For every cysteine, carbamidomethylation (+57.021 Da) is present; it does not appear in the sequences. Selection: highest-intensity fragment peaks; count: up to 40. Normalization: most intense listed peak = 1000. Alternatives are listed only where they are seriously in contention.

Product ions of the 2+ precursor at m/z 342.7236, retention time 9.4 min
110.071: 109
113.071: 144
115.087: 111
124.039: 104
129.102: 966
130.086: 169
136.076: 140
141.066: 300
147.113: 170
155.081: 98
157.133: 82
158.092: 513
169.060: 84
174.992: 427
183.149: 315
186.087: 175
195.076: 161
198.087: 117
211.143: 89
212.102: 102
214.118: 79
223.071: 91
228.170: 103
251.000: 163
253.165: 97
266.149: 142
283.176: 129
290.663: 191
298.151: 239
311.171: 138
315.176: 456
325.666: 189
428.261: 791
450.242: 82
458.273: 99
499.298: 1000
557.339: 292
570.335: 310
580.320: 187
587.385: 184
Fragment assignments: y1-H2O (129.10) | y1-NH3 (130.09) | y1 (147.11) | b2 (155.08) | b3 (212.10) | a4 (283.18) | b4 (311.17) | y6 (587.39)
Best match: PGGVVKK (likely)

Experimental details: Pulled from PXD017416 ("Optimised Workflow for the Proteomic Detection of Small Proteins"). Source organism: Bacillus subtilis subsp. subtilis str. 168. Proteins were proteolysed with trypsin. Method used for fragmentation: HCD.